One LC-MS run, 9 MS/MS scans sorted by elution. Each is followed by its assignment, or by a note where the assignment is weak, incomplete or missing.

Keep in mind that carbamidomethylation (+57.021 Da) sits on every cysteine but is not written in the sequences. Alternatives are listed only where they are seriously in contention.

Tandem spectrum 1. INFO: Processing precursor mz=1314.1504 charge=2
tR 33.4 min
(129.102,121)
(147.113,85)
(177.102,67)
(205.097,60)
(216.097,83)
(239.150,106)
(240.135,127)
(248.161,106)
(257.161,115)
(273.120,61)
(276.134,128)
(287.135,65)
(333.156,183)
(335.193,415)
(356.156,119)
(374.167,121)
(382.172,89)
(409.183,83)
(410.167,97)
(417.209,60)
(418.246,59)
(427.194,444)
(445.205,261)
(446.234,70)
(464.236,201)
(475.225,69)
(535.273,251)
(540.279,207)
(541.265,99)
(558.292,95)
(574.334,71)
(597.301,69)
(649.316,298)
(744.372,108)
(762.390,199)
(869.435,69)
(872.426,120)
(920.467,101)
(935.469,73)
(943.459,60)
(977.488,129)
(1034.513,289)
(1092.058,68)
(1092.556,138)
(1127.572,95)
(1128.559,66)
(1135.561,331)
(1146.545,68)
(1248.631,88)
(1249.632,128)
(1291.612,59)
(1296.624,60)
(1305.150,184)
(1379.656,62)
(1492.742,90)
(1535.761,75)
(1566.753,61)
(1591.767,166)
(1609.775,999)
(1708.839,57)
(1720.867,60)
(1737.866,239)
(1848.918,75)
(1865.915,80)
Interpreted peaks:
147.113  y1+ +K
248.161  y2+ +T
335.193  y3+ +S
464.236  y4+ +E
535.273  y5+ +A
649.316  y6+ +N
920.467  y9+ +GTL
977.488  y10+ +G
1034.513  y11+ +G
1135.561  y12+ +T
1248.631  y13+ +I
1609.775  y16+ +PM(diox)T
1737.866  y17+ +K
869.435  y17++
1092.058  y21++
1127.572  y22++ +A
273.120  b3+ +GTN
374.167  b4+ +T
445.205  b5+ +A
558.292  b6+ +I
1379.656  b13+
1492.742  b14+ +I
1865.915  b19+
129.102  y1-H2O+
1591.767  y16-H2O+
1848.918  y18-NH3+
356.156  b4-H2O+
427.194  b5-H2O+
540.279  b6-H2O+
541.265  b6-NH3+
597.301  b7-H2O+
744.372  b8-H2O+
872.426  b9-H2O+
417.209  a5+
1305.150  precursor-H2O++
177.102  internal GF-CO
205.097  internal GF
216.097  internal TN
257.161  internal QK
276.134  internal FQ
287.135  internal NTA
333.156  internal GFQ
475.225  internal PM(diox)TI
1092.556  y21++ isotope
1249.632  y13+ isotope
Putative peptide: GTNTAIGFQKPM(diox)TITGGGTLNAESTK
Confidence: 0.85
Competing matches: none of these, 0.15
Formula: C110H183N31O41S
Backbone bonds with an ion: 18 of 25
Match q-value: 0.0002
Order not fixed by the main ion series: G1-N3, G7-Q9, P11-T13, G18-T19

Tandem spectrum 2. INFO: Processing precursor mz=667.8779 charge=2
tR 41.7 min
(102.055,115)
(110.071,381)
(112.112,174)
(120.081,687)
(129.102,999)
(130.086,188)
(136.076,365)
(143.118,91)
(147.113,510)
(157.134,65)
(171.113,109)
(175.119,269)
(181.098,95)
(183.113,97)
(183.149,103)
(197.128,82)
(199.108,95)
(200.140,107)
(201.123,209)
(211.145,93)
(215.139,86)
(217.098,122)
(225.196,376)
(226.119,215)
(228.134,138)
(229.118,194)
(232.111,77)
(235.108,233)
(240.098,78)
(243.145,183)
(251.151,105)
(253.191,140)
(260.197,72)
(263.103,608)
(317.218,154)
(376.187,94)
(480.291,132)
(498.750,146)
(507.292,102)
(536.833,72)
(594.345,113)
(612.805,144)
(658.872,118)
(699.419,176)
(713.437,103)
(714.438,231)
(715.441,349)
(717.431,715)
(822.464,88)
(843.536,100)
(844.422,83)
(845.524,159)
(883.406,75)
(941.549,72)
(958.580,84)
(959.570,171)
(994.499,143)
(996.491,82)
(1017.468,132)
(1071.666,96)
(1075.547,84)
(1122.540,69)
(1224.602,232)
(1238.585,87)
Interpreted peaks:
147.113  y1+ +K
260.197  y2+ +I
317.218  y3+ +G
507.292  y4+ +W(kyn)
717.431  y6+ +PI
845.524  y7+ +K
959.570  y8+ +N
480.291  y8++
536.833  y9++ +L
594.345  y10++ +D
263.103  b2+ +FD
376.187  b3+ +L
1075.547  b9+
129.102  y1-H2O+
130.086  y1-NH3+
235.108  a2+
658.872  precursor-H2O++
120.081  immonium F
Putative peptide: FDLNKPIW(kyn)GIK
Confidence: 0.90
Formula: C64H99N15O16
Backbone bonds with an ion: 9 of 10
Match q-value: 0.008
Order not fixed by the main ion series: P6-I7

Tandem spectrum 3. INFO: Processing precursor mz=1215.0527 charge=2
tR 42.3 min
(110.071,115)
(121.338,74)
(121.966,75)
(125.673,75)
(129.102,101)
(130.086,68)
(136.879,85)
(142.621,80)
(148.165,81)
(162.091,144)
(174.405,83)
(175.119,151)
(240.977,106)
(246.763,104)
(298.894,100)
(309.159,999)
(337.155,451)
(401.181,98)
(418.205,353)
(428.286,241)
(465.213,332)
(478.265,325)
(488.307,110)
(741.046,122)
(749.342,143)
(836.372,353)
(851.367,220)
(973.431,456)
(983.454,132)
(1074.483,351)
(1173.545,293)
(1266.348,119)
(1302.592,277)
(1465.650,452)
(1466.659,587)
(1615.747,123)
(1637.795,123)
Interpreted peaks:
175.119  y1+ +R
418.205  y4+ +GGE
749.342  y7+ +TTE
836.372  y8+ +S
973.431  y9+ +H
1074.483  y10+ +T
1173.545  y11+ +V
1302.592  y12+ +E
1465.650  y13+ +Y
337.155  b2+ +(+26)-FY
465.213  b3+ +Q
851.367  b7+
401.181  y4-NH3+
309.159  a2+
110.071  immonium H
1466.659  y13+ isotope
Putative peptide: (+26)-FYQGTNNIYEVTHSTTEGGER
Confidence: 0.85
Competing matches: none of these, 0.15
Backbone bonds with an ion: 12 of 20
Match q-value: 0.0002
Order not fixed by the main ion series: F1-Y2, G4-N7, T15-E17, G18-E20

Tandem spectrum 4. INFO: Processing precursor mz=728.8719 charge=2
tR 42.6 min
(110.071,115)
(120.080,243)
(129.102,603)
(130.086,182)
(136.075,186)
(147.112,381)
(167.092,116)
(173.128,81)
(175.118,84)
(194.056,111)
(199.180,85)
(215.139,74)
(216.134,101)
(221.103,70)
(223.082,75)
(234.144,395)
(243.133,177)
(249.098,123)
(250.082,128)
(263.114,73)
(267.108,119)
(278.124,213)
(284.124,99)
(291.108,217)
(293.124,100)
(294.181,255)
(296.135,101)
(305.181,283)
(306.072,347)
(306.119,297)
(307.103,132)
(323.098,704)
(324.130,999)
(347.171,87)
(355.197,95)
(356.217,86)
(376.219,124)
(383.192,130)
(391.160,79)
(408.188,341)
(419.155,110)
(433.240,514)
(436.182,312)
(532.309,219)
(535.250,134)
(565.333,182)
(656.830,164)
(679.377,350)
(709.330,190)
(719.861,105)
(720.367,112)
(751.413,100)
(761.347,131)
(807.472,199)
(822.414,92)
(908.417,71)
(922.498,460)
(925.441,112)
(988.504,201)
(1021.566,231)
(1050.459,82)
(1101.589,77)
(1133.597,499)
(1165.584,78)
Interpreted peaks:
147.112  y1+ +K
234.144  y2+ +S
305.181  y3+ +A
376.219  y4+ +A
433.240  y5+ +G
532.309  y6+ +V
679.377  y7+ +F
807.472  y8+ +K
922.498  y9+ +D
1021.566  y10+ +V
323.098  b3+ +NGE(na)
436.182  b4+ +L
535.250  b5+ +V
925.441  b8+ +DKF
129.102  y1-H2O+
130.086  y1-NH3+
216.134  y2-H2O+
306.072  b3-NH3+
419.155  b4-NH3+
761.347  b7-NH3+
908.417  b8-NH3+
408.188  a4+
720.367  precursor-NH3++
120.080  immonium F
Putative peptide: NGELVDKFVGAASK + a sodium ion in place of a proton (+21.982 Da) (site open)
Confidence: 0.90

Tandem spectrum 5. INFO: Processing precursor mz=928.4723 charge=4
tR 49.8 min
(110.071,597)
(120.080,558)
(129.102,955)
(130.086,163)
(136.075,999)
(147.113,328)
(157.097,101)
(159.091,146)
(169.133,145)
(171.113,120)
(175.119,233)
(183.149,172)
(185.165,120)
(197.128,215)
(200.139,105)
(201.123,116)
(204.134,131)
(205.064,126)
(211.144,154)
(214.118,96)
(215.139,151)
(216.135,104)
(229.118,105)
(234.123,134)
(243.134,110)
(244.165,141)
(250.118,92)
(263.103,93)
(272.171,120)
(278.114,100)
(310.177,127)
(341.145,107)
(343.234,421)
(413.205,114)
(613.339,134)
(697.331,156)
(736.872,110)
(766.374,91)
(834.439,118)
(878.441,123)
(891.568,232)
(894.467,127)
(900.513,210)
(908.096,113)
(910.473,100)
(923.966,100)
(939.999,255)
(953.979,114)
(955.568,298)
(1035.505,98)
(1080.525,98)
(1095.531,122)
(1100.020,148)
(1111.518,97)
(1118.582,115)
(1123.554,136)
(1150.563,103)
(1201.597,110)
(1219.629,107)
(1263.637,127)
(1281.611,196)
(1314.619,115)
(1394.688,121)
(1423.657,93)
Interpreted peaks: nothing assigned
Putative peptide: not identified

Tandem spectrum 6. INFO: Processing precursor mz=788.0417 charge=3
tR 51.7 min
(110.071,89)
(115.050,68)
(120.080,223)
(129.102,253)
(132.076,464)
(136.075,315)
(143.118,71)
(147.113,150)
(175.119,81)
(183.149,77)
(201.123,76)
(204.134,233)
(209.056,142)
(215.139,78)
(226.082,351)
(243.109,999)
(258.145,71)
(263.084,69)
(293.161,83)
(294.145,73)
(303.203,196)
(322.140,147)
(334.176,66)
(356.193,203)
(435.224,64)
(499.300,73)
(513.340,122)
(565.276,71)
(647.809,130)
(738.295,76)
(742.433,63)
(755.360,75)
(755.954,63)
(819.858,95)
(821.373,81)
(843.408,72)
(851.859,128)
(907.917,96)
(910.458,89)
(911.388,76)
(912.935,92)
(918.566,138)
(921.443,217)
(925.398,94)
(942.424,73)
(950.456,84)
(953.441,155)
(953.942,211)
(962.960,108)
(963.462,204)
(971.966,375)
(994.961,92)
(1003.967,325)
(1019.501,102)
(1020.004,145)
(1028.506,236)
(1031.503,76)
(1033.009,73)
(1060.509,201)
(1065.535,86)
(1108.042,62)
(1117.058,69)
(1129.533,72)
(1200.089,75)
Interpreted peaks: nothing assigned
Putative peptide: no peptide assigned

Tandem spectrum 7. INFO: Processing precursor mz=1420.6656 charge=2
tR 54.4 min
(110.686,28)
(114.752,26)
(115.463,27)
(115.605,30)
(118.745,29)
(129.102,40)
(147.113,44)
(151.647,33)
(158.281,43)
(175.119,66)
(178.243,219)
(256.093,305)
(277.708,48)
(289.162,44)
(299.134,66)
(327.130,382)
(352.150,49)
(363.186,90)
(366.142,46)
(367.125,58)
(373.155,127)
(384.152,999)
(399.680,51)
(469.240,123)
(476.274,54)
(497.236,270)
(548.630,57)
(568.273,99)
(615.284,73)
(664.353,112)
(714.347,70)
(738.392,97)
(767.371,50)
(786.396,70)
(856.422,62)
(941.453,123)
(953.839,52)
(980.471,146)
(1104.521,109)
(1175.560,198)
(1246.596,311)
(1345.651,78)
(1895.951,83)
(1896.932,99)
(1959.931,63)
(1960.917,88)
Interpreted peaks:
147.113  y1+ +K
363.186  y3+ +TD
476.274  y4+ +L
664.353  y6+ +ST
941.453  y8+ +NY
1104.521  y9+ +Y
1175.560  y10+ +A
1246.596  y11+ +A
1959.931  y18+
980.471  y18++
256.093  b2+ +(+26)-ND
327.130  b3+ +A
384.152  b4+ +G
497.236  b5+ +I
568.273  b6+ +A
129.102  y1-H2O+
1895.951  y18-CH4SO+
366.142  b4-H2O+
367.125  b4-NH3+
299.134  a3+
469.240  a5+
352.150  internal YST
373.155  internal PGAM(ox)
615.284  internal PGAM(ox)EL
Putative peptide: (+26)-NDAGIATPDPGAM(ox)ELVAAYNYSTLTDK
Confidence: 0.55
Competing matches: (+26)-NDAGIATPDP(ox)GAMELVAAYNYSTLTDK, 0.35
The doubt is over which residue is modified.

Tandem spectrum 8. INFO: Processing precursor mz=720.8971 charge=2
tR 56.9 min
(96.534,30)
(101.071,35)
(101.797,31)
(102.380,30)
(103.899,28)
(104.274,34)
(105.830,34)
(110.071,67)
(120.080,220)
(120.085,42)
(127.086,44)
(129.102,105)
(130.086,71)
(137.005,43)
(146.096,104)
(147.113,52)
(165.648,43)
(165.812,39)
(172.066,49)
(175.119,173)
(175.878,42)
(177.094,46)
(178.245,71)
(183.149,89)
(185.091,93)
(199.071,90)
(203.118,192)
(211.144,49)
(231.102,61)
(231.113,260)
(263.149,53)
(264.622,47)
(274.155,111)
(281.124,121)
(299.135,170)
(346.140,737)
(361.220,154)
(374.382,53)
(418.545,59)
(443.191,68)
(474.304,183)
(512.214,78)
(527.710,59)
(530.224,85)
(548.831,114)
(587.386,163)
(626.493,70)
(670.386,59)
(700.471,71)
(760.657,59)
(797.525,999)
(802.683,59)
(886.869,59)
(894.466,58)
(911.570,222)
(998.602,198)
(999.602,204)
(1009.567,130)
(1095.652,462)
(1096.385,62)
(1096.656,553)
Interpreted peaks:
175.119  y1+ +R
361.220  y3+ +SV
474.304  y4+ +L
587.386  y5+ +L
700.471  y6+ +L
797.525  y7+ +P
911.570  y8+ +N
998.602  y9+ +S
1095.652  y10+ +P
231.113  b2+ +(+26)-FG
346.140  b3+ +D
443.191  b4+ +P
530.224  b5+ +S
512.214  b5-H2O+
146.096  a1+
203.118  a2+
183.149  internal PL-CO
185.091  internal PS
211.144  internal PL
281.124  internal PSN-H2O
299.135  internal PSN
120.080  immonium F
999.602  y9+ isotope
1096.656  y10+ isotope
Putative peptide: (+26)-FGDPSNPLLLSVR
Confidence: 0.90
Backbone bonds with an ion: 10 of 12
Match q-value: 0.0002
Order not fixed by the main ion series: F1-G2, S11-V12

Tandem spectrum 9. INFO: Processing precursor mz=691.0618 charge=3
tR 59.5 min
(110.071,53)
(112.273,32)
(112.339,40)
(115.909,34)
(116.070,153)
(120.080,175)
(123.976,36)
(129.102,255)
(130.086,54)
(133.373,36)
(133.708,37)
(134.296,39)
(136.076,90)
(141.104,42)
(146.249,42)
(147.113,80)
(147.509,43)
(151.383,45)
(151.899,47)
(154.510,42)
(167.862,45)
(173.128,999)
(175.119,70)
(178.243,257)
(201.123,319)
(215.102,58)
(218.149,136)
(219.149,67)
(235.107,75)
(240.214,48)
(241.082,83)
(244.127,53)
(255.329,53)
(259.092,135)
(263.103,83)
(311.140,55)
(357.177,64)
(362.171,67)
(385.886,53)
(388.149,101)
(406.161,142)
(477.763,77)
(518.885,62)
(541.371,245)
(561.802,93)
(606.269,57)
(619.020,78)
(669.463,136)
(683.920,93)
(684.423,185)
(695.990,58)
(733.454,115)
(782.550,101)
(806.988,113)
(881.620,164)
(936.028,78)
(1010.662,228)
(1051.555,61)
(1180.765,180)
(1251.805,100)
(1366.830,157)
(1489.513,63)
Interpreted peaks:
147.113  y1+ +K
218.149  y2+ +A
541.371  y5+ +PII
669.463  y6+ +K
782.550  y7+ +L
881.620  y8+ +V
1010.662  y9+ +E
1180.765  y11+ +GI
1251.805  y12+ +A
1366.830  y13+ +D
683.920  y13++
733.454  y14++ +V
806.988  y15++ +F
129.102  y1-H2O+
130.086  y1-NH3+
201.123  y2-NH3+
357.177  internal DAGI
362.171  internal DFV
120.080  immonium F
684.423  y13++ isotope
Putative peptide: IVEDFVDAGIEVLKPIIAK with an M+2 precursor
Confidence: 0.90
Formula: C97H161N21O28
Backbone bonds with an ion: 12 of 18
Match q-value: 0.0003
Order not fixed by the main ion series: I1-D4, G9-I10, P15-I17

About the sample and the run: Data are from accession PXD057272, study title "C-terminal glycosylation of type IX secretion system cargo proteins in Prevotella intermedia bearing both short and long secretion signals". The sample analysed here came from Prevotella intermedia ATCC 25611 = DSM 20706. Sample details: strain: ATCC 25611; medium: brain-heart infusion and tryptic soy broth with hemin, vitamin K and cysteine; time: 24 h growth. Cleavage enzyme: trypsin. Mass spectrometer: Orbitrap Fusion Lumos.